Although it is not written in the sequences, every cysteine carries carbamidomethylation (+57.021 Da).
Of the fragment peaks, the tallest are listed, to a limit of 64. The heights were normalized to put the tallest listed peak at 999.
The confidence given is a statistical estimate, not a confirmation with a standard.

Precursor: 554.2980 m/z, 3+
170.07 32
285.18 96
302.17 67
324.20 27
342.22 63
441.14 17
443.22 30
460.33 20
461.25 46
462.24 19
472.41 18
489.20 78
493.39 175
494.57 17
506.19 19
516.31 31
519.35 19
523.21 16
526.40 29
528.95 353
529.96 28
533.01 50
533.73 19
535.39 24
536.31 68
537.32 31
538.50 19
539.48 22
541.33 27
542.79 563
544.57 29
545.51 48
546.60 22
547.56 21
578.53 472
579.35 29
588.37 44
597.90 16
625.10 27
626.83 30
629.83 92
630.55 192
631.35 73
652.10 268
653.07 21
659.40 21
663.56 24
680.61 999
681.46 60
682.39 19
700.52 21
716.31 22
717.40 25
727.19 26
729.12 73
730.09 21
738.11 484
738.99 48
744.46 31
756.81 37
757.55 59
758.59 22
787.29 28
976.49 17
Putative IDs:
1) WDGFVAGALLDVNKR (prob. 99%)
Intensity explained: 55%
Precursor neutral mass: 1659.872 Da
Peaks accounted for: y2-H2O 285.18; b2 302.17; y9^2 493.39; y4 516.31; y10^2 528.95; y11^2 578.53; y12^2 652.10; y13^2 680.61; y14^2 738.11; y6 744.46

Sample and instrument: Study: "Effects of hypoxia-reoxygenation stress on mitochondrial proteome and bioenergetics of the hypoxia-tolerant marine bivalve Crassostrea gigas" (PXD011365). Sample from Magallana gigas. Digestion enzyme: trypsin. The peptide ions were fragmented by CID. Fragment masses are of low resolution, good to about 0.5 m/z.